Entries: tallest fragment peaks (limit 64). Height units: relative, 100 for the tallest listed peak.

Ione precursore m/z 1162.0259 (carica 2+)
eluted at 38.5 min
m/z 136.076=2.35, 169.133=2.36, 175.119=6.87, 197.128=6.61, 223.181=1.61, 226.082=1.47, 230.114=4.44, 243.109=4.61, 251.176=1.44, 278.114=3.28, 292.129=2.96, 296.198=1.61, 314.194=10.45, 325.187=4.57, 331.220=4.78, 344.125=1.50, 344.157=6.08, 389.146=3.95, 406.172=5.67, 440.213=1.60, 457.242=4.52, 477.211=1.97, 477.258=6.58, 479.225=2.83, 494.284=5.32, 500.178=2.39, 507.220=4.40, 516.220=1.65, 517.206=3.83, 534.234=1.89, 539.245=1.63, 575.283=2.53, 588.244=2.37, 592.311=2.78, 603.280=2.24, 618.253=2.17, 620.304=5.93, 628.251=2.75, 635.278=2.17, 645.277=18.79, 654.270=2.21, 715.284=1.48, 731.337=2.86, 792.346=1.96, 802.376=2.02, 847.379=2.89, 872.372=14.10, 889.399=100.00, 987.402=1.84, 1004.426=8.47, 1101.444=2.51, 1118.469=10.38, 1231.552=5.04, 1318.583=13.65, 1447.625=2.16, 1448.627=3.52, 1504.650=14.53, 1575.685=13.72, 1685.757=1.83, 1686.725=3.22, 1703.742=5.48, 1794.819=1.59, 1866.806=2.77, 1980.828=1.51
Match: ITQNYQAGESLNDPFC(triox)YRR
Probability: 90%
Modifications: trioxidation on C16; Cleavages seen: 15 of 18; Precursor neutral mass: 2322.037 Da
Annotation: 136.076: Imm-Y, 175.119: y1, 197.128: b2-H2O, 230.114: internal TQ, 243.109: internal QN, 278.114: internal NY, 292.129: internal YQ, 314.194: y2-NH3, 325.187: b3-H2O, 331.220: y2, 344.157: internal TQN, 406.172: internal QNY, 440.213: b4-NH3, 457.242: b4, 477.211: internal NYQA, 477.258: y3-NH3, 494.284: y3, 507.220: internal TQNY, 534.234: internal QNYQ, 592.311: a5, 603.280: b5-NH3, 620.304: b5, 628.251: y4-NH3, 645.277: y4, 715.284: internal PFC(triox)YR, 731.337: b6-NH3, 792.346: y5, 802.376: b7-NH3, 872.372: y6-NH3, 889.399: y6, 987.402: y7-NH3, 1004.426: y7, 1101.444: y8-NH3, 1118.469: y8, 1231.552: y9, 1318.583: y10, 1447.625: y11, 1448.627: y11 isotope, 1504.650: y12, 1575.685: y13, 1686.725: y14-NH3, 1703.742: y14, 1866.806: y15

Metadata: The analysed material came from Prevotella intermedia ATCC 25611 = DSM 20706. Sample details: strain: ATCC 25611. Enzymatic digestion was performed using trypsin. Acquisition was done on Orbitrap Fusion Lumos.